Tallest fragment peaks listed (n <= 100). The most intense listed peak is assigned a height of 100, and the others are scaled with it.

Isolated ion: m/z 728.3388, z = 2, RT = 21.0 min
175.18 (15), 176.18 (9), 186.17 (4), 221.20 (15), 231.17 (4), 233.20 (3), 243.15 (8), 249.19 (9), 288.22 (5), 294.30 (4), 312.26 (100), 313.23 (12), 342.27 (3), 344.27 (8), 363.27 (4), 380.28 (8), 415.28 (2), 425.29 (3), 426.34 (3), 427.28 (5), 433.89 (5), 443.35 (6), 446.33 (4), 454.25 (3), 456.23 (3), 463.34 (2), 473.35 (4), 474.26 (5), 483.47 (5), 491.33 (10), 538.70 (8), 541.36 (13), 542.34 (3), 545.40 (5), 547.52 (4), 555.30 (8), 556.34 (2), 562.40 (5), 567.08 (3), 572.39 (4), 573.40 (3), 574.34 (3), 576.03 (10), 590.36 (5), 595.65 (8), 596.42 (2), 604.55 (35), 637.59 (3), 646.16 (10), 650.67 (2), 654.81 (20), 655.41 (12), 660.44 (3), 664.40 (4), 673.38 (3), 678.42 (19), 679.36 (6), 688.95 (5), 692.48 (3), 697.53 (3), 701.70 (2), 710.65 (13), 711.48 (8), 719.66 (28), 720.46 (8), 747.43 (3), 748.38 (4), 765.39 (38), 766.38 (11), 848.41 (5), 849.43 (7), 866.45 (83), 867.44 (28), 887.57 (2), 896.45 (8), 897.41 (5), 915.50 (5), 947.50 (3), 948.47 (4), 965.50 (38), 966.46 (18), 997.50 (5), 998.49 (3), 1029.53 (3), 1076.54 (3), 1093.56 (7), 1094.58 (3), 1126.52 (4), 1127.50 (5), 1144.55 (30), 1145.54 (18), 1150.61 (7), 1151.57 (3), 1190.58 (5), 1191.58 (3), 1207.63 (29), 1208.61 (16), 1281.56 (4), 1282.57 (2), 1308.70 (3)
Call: FTGGQVTSHNDHR
How sure: firm, 99%
Alternative assignments: none
Modifications: none; Share of listed intensity explained: 76%; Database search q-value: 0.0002; Neutral mass: 1454.663 Da; Stretches of unproven order: none
Annotated peaks: y1 at 175.18, y2 at 312.26, y3 at 427.28, y4 at 541.36, y5 at 678.42, y6 at 765.39, y7 at 866.45, y8 at 965.50, y9 at 1093.56, y10 at 1150.61, y10++ at 576.03, y11 at 1207.63, y11++ at 604.55, y12 at 1308.70, y12++ at 654.81, b2 at 249.19, b4 at 363.27, b5 at 491.33, b6 at 590.36, b9 at 915.50, b10 at 1029.53, b11 at 1144.55, b12 at 1281.56, y2-H2O at 294.30, y5-H2O at 660.44, y6-H2O at 747.43, y6-NH3 at 748.38, y7-H2O at 848.41, y7-NH3 at 849.43, y8-H2O at 947.50, y8-NH3 at 948.47, y9-NH3 at 1076.54, y11-NH3 at 1190.58, b2-H2O at 231.17, b3-H2O at 288.22, b5-H2O at 473.35, b5-NH3 at 474.26, b6-H2O at 572.39, b7-H2O at 673.38, b11-H2O at 1126.52, b11-NH3 at 1127.50, a2 at 221.20, a5 at 463.34, a6 at 562.40, precursor-H2O++ at 719.66, y4 13C at 542.34, y5 13C at 679.36, y6 13C at 766.38, y7 13C at 867.44, y8 13C at 966.46, y9 13C at 1094.58, b11 13C at 1145.54, y10 13C at 1151.57, y11-NH3 13C at 1191.58, y11 13C at 1208.61, b12 13C at 1282.57

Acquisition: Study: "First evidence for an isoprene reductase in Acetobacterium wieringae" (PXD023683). Experimental condition: organism: enrichment culture (Acetobacterium wieringae and Comamonas sp.); material: cells; medium: H2/bicarbonate minimal medium; treatment: no isoprene; time: 10 days. Enzyme: trypsin. Instrument: Orbitrap Fusion Lumos; fragmentation: HCD. Low-resolution MS/MS; allow 0.5 m/z on fragment masses.